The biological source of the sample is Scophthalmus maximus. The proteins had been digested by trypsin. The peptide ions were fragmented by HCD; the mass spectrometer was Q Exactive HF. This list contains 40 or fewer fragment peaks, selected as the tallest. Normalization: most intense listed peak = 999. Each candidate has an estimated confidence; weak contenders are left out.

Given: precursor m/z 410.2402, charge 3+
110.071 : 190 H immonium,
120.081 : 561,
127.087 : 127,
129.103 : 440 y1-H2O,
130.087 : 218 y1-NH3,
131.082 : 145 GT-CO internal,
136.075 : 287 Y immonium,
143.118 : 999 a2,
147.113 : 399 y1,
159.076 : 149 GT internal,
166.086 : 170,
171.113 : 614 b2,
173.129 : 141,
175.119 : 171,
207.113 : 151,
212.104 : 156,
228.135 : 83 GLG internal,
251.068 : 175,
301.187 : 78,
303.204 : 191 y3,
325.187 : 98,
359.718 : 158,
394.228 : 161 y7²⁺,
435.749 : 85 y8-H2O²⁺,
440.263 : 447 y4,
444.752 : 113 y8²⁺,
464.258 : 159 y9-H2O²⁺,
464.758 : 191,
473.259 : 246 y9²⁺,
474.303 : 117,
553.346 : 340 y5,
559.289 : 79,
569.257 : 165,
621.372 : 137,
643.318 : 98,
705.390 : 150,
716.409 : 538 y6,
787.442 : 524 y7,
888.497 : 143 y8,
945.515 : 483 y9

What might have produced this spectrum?
- LGLGTAYIHGVK: 0.99

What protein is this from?
Dolichol-phosphate mannosyltransferase subunit 1 (F2P81_011935, A0A6A4SRK6), residues 90 to 101 (shared; other genes: 1).